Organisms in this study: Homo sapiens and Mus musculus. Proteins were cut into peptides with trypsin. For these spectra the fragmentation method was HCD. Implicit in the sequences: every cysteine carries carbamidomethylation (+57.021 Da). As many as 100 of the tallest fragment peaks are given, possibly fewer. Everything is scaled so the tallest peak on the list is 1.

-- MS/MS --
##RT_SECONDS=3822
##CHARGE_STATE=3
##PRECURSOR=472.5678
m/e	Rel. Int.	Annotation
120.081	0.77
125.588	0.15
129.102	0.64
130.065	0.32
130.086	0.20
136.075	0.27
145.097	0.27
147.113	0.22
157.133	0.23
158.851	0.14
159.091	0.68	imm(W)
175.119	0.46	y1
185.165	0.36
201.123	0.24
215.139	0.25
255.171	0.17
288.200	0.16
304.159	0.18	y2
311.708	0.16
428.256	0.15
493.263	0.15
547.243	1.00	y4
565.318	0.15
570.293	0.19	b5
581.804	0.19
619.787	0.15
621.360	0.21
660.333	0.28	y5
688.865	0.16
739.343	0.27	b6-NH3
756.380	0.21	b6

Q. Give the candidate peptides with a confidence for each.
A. QDVLNWLNEER (confident, 98%)

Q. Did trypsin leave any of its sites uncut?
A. The peptide contains none.

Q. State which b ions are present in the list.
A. b5 and b6.

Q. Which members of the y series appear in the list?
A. y1, y2, y4 and y5.